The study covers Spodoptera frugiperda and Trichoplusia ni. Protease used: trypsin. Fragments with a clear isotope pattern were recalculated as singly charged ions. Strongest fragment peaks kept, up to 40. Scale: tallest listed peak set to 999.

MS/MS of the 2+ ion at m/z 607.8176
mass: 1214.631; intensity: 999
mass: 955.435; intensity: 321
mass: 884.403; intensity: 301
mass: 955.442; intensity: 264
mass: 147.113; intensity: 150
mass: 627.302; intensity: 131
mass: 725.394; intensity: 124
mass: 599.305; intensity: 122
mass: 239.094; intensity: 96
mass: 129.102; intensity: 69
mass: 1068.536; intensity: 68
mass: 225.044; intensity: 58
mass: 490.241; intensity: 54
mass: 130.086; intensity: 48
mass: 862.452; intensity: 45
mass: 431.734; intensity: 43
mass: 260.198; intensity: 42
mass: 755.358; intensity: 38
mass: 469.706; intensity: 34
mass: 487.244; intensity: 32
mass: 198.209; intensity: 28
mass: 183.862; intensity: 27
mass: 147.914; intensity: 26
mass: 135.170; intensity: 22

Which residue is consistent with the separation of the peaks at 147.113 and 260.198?
Spacing 113.085 -> leucine or isoleucine (L/I), residue mass 113.084.

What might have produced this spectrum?
[-17.0265]-QIQHHQEAIK - very strong

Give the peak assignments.
147.113: y1+, 260.198: y2+, 725.394: y6+, 862.452: y7+, 431.734: y7++, 490.241: b4+, 627.302: b5+, 755.358: b6+, 884.403: b7+, 955.435: b8+, 129.102: y1-H2O+, 130.086: y1-NH3+, 487.244: y8-NH3++, 469.706: b8-NH3++, 599.305: precursor-NH3++, 1214.631: precursor+

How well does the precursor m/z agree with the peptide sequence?
Taking 607.8175 as the calculated m/z, the error equals +0.2 ppm.

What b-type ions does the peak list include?
b4, b5, b6, b7 and b8.

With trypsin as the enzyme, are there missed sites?
It has none.

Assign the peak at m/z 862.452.
That's y7+ at m/z 862.452, in other words the last 7 residues (HHQEAIK), charge 1+.